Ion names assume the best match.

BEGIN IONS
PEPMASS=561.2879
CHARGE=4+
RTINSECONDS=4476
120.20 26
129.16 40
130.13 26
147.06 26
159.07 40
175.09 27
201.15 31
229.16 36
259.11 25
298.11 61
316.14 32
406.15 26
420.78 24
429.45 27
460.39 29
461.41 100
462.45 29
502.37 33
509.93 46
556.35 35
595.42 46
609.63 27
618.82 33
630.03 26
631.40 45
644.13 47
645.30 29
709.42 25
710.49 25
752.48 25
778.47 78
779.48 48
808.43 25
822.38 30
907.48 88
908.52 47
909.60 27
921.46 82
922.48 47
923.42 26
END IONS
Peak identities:
- y1 +K, 147.06
- y4 +ELL, 502.37
- y5 +E, 631.40
- y6 +F, 778.47
- y7 +E, 907.48
- b7, 822.38
- b8 +V, 921.46
- b8²⁺, 461.41
- b9²⁺ +P, 509.93
- b11²⁺ +MS, 618.82
- y1-H2O, 129.16
- Imm-F, 120.20
- y6 isotope, 779.48
- y7 isotope, 908.52
- b8 isotope, 922.48
First choice: KHPNEICVPMSVEFEELLK (99%)
Modifications: none
Molecular formula: C100H160N24O30S2
Calculated mass: 2241.1174 Da
Intensity explained: 50%
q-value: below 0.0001
Residues whose order the peaks leave open: K1-C7, M10-S11, E16-L18

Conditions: In terms of species, the sample is from Mus musculus. Sample details: strain: TX1072 female embryonic stem cell line or derived clone; material: embryonic stem cell nuclear extract; extract: anti-FLAG immunoprecipitation, on-bead digest. Proteolytic enzyme: trypsin. The instrument was Orbitrap Fusion, and the fragmentation method was HCD. The fragment scans are low resolution (about ±0.5 m/z).